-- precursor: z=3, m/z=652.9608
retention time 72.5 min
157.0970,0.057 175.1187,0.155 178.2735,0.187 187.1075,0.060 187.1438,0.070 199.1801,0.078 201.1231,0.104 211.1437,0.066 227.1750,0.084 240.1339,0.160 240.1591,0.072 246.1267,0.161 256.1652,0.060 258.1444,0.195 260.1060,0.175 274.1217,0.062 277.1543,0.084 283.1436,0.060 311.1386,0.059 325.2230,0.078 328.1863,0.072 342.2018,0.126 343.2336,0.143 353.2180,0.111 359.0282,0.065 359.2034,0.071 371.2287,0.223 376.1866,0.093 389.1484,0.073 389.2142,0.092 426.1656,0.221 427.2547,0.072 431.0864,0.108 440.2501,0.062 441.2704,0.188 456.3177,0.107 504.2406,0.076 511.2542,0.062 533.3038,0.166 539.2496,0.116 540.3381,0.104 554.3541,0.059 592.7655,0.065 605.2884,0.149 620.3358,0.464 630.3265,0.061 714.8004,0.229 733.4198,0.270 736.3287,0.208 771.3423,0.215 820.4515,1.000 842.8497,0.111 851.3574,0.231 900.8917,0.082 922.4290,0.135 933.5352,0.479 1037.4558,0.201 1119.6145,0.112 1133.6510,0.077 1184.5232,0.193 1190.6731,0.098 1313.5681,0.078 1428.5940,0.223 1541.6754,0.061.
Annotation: 157.0970: b2 | 175.1187: y1 | 256.1652: b3 | 389.1484: internal C[Carbamidomethyl]ID | 389.2142: y3 | 504.2406: y4 | 592.7655: y9^2 | 605.2884: y5 | 714.8004: y11^2 | 736.3287: y6 | 771.3423: y12^2 | 842.8497: y13-NH3^2 | 851.3574: y13^2 | 900.8917: y14^2 | 922.4290: y7 | 1037.4558: y8 | 1184.5232: y9 | 1313.5681: y10 | 1428.5940: y11 | 1541.6754: y12
Ranking:
1) GVVC[Carbamidomethyl]IDEFDK[Carboxymethyl]MTDVDR, probability 75%

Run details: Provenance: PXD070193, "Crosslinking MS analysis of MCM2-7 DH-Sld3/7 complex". Derived from Saccharomyces cerevisiae. Sample details: run type: fraction series; material: purified MCM2-7 double hexamer-Sld3/Sld7 protein complex; treatment: BS3 crosslinking; dose: 5 mM BS3; extract: tryptic peptides, size exclusion enriched crosslinked peptides; fraction: SEC fraction 10. The enzyme used for digestion was trypsin. These spectra were measured on Orbitrap Fusion Lumos.